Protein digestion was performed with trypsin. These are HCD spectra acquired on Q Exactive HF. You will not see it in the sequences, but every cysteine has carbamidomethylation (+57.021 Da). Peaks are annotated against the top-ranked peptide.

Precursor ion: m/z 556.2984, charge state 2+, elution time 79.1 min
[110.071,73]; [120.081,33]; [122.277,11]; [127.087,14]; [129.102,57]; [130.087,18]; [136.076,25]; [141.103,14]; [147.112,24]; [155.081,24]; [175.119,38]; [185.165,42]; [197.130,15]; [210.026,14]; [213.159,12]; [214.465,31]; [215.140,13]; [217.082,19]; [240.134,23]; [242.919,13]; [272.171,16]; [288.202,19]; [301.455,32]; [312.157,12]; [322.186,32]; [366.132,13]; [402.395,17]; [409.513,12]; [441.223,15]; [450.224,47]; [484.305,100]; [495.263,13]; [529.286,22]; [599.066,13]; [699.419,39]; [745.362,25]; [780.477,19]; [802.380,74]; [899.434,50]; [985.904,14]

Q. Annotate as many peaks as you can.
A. y1 +R 175.12, y2 +P 272.17, y4 +AW 529.29, y6 +SE 745.36, y7 +G 802.38, y8 +P 899.43, y8^2+ 450.22, b2 +VL 213.16, y3-17 441.22, a2 185.17

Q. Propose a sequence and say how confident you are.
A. VLPGSEAWPR, probability 99%

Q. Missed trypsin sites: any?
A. Missed sites: 0.

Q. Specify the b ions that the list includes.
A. b2.

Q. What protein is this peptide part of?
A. Endoglin (ENG, P37176), residues 222 to 231; the same sequence is also encoded elsewhere (other genes: 10).